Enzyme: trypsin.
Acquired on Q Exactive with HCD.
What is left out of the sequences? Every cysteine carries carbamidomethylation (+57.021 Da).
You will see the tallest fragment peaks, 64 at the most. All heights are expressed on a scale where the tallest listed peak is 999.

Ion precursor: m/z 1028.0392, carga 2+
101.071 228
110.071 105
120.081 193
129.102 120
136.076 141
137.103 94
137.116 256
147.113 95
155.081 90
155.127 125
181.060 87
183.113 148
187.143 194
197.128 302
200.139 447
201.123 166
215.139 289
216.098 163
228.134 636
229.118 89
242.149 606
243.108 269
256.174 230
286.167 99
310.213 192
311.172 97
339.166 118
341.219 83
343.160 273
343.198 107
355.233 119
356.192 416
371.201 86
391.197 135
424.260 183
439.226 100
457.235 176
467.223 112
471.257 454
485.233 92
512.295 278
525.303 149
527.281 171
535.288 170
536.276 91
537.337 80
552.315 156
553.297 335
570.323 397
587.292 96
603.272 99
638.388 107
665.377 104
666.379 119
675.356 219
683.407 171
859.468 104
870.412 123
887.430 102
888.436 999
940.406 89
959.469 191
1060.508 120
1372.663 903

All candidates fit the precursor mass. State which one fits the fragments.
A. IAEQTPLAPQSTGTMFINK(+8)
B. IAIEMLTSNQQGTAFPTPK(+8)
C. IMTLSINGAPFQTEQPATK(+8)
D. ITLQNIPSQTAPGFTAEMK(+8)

D, which is ITLQNIPSQTAPGFTAEMK(+8). b and y ions matched: 1 for A, 2 for B, 4 for C and 9 for D.

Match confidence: 0.99
Fragment matches:
888.436	y8+
1372.663	y13+
356.192	int. LQN
570.323	b5+
553.297	b5-NH3+
197.128	b2-H2O+
215.139	b2+
137.116	y1-H2O+
101.071	Q immonium
187.143	a2+
120.081	F immonium
310.213	b3-H2O+
959.469	y9+
683.407	b6+
552.315	b5-H2O+
155.127	y1+
666.379	b6-NH3+
343.198	int. TLQ
286.167	y2+
603.272	int. PGFTAE
587.292	y5+
485.233	int. PSQTA